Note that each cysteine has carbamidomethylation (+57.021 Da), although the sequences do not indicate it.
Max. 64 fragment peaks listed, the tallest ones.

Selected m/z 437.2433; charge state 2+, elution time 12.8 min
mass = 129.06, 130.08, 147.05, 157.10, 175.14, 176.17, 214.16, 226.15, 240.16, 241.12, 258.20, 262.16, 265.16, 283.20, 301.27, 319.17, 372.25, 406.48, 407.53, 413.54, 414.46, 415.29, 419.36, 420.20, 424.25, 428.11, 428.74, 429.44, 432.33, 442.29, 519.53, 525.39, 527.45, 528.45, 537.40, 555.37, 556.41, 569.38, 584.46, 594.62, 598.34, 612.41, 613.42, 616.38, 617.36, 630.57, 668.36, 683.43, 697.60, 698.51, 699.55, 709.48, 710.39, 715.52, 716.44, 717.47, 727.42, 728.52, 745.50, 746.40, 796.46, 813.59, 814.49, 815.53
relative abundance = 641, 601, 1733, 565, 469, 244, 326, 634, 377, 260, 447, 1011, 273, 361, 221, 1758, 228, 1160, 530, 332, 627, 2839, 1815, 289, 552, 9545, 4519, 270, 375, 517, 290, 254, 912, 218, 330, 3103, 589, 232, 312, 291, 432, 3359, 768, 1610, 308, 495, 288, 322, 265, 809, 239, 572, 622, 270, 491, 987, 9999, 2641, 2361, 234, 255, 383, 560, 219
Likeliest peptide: RTPSLGDK 99%
Molecular formula: C36H64N12O13
Share of listed intensity explained: 67%
Taxon: Bacillus subtilis
Explained peaks: 147.05 (y_1); 240.16 (b_2-H2O); 258.20 (b_2); 262.16 (y_2); 301.27 (y_3-H2O); 319.17 (y_3); 415.29 (y_4-NH3); 424.25 (b_4-H2O); 428.11 (precursor-H2O++); 432.33 (y_4); 442.29 (b_4); 527.45 (a_5); 537.40 (b_5-H2O); 555.37 (b_5); 556.41 (b_5 13C); 598.34 (y_6-H2O); 612.41 (b_6); 613.42 (b_6 13C); 616.38 (y_6); 617.36 (y_6 13C); 709.48 (b_7-H2O); 710.39 (b_7-NH3); 717.47 (y_7); 727.42 (b_7); 728.52 (b_7 13C)

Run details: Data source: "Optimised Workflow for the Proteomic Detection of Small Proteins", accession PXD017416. Species of origin: Bacillus subtilis subsp. subtilis str. 168. Sample conditions: strain: 168 trp+; material: cells; extract: trypsin digest; method: LTQ Orbitrap Elite, CID. The proteins had been digested by trypsin. Fragmentation type: CID. Fragments were measured at unit resolution, so match them within 0.5 m/z.